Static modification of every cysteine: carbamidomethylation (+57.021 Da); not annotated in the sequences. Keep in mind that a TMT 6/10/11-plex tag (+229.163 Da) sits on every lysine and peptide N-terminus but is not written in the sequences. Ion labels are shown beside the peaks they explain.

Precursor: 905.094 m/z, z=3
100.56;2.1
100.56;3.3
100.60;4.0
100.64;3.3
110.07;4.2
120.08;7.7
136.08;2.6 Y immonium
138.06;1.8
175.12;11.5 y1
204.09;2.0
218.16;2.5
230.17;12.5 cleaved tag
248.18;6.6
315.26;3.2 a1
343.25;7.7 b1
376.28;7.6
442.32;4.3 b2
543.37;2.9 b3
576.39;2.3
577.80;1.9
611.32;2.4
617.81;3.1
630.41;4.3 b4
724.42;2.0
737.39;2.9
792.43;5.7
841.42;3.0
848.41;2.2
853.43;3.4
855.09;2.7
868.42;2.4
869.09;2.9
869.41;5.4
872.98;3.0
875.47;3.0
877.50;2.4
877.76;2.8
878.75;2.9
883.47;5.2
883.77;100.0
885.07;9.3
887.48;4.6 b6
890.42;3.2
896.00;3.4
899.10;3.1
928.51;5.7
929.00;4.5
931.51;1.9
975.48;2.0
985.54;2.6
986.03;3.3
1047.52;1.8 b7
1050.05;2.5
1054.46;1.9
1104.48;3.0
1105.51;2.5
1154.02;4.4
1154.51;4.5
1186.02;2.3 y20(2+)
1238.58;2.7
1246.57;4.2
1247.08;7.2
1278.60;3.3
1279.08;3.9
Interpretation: LVTSPCCIVTSTYGWTANM(+15.99)ER with a sodium ion in place of a proton (+21.982 Da); the site is not settled [unlikely]; or LVTSPCCIVTSTYGW(+15.99)TANMER with a sodium ion in place of a proton (+21.982 Da) (unlocalised) [unlikely]
Positional isomers that this scan does not fully resolve.

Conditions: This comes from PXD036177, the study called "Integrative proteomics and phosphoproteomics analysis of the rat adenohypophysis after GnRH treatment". Sample origin: Rattus norvegicus. Recorded for this sample: material: adenohypophysis; multiplexed conditions: negative control and GnRH (gonadorelin) treated. Digestion protease: trypsin. The peptide ions were fragmented by HCD; the mass spectrometer was Q Exactive HF.